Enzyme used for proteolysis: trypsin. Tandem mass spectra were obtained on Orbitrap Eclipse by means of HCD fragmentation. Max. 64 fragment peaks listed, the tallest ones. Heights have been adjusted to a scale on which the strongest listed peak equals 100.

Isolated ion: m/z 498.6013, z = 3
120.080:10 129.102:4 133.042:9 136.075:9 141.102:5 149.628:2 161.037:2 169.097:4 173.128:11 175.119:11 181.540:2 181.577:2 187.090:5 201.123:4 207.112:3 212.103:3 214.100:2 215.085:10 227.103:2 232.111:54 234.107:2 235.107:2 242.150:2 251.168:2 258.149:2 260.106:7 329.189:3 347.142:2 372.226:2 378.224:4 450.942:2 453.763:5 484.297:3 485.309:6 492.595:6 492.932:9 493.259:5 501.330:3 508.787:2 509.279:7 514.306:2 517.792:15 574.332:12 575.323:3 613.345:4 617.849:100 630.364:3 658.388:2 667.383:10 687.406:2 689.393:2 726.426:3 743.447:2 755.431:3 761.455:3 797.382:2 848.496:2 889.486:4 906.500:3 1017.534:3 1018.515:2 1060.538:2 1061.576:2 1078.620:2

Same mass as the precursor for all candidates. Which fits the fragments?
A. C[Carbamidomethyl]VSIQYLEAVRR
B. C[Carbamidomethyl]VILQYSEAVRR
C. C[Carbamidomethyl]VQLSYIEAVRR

Select A (C[Carbamidomethyl]VSIQYLEAVRR). Matched b and y ions per candidate: 14 for A, 7 for B and 11 for C.

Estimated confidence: almost certain
Peak annotations: 617.85 y10++, 232.11 a2, 517.79 y8++, 574.33 y9++, 175.12 y1, 173.13 SI-CO internal, 667.38 y11++, 492.93 prec-NH3+++, 136.08 imm Y, 133.04 a1, 260.11 b2, 509.28 y8-NH3++, 492.60 prec-H2O+++, 453.76 y7++, 889.49 y7-NH3, 613.35 y5-NH3, 201.12 SI internal, 726.43 y6-NH3, 484.30 y4-NH3, 630.36 y5, 501.33 y4, 1017.53 y8-NH3, 906.50 y7, 242.15 IQ internal, 508.79 y8-H2O++, 658.39 y11-H2O++, 743.45 y6, 372.23 y6++, 347.14 b3, 251.17 y4++